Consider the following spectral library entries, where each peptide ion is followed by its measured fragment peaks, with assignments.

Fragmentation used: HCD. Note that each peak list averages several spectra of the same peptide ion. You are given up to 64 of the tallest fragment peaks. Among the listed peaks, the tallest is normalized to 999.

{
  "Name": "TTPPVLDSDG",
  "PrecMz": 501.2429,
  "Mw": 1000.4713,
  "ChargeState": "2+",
  "mass_to_charge": [140.722, 145.803, 146.864, 173.053, 175.107, 181.286, 185.055, 191.066, 192.352, 203.065, 203.101, 229.118, 260.086, 278.097, 294.181, 300.081, 318.092, 334.830, 353.967, 357.102, 362.696, 375.113, 391.189, 393.121, 397.207, 407.263, 413.165, 431.175, 454.719, 478.672, 483.236, 491.489, 491.684, 496.276, 506.208, 522.289, 581.254, 591.347, 609.358, 695.494, 724.372, 781.370, 799.381, 811.412],
  "i": [46, 43, 40, 47, 79, 48, 82, 438, 51, 297, 374, 102, 56, 284, 453, 340, 304, 92, 63, 65, 94, 122, 79, 862, 82, 87, 99, 93, 99, 122, 66, 66, 114, 391, 141, 351, 69, 308, 999, 75, 105, 120, 334, 127],
  "ann": ["", "", "", "y2-H2O", "a2", "", "int. DS-H2O", "y2", "", "int. DS", "b2", "int. LD", "y3-H2O", "y3", "int. PPV", "int. DSD-H2O", "int. DSD", "", "", "", "", "y4-H2O", "", "y4", "b4", "int. PPVL", "", "int. LDSD", "", "", "", "", "", "b5", "y5", "int. PPVLD", "", "b6-H2O", "b6", "", "", "y8-H2O", "y8", "b8"]
}
P(correct): 99%

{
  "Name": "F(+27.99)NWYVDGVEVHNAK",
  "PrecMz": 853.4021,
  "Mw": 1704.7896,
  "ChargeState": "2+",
  "mass_to_charge": [213.534, 218.148, 252.108, 290.112, 332.192, 351.971, 448.195, 463.454, 469.250, 476.191, 522.198, 568.315, 569.323, 639.258, 697.362, 709.355, 712.695, 738.320, 743.411, 743.739, 744.074, 771.362, 832.875, 844.897, 845.391, 968.475, 1050.870, 1067.549, 1230.614, 1231.606, 1627.417],
  "i": [84, 94, 84, 391, 331, 77, 551, 83, 517, 999, 103, 138, 169, 761, 462, 161, 116, 318, 310, 352, 180, 108, 104, 325, 587, 936, 114, 816, 404, 677, 112],
  "ann": ["", "y2", "int. HN", "b2", "y3", "", "a3", "", "y4", "b3", "", "y5", "", "b4", "y6", "", "", "b5", "", "", "", "", "", "prec-NH3++", "prec-NH3++ M+1", "y9", "", "y10", "y11", "", ""]
}
P(correct): 99%